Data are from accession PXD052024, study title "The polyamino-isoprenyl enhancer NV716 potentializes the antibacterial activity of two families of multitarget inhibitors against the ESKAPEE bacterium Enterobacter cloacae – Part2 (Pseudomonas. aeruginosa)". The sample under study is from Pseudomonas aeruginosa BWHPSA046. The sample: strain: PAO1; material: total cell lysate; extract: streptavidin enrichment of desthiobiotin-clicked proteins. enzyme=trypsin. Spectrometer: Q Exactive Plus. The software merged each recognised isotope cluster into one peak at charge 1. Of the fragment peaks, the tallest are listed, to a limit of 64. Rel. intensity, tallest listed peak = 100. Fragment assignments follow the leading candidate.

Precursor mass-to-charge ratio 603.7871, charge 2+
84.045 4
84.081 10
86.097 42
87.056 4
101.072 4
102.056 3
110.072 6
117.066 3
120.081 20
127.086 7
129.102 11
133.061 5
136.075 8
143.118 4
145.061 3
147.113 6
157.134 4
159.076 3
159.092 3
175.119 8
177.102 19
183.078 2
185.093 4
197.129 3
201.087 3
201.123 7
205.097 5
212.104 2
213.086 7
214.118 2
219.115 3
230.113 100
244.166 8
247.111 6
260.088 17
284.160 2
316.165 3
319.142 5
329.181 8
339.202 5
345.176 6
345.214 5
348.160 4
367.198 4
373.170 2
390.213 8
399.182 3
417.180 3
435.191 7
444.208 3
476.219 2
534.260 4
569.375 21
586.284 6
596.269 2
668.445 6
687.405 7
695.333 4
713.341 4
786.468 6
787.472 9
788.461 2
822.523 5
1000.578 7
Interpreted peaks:
y1 +N	133.06
y2 +P	230.11
y3 +V	329.18
y4 +M[Oxidation]	476.22
b2 +SG	145.06
b3 +D	260.09
b4 +L	373.17
b5 +A	444.21
y2-H2O	212.10
y2-NH3	213.09
b8-H2O	713.34
a2	117.07
a4	345.18
internal TVM[Oxidation]	348.16
internal STVM[Oxidation]	435.19
imm. L/I	86.10
imm. N	87.06
Assignment: SGDLASTVM[Oxidation]VPN
ID confidence: very high, 99%
Chemical formula: C49H83N13O20S
Monoisotopic mass: 1205.5598 Da
Precursor error: -0.1 ppm
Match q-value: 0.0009
Observed mass: 1205.560 Da
Peptide ends: one end was not made by the enzyme
Stretches of unproven order: S1-G2, S6-V8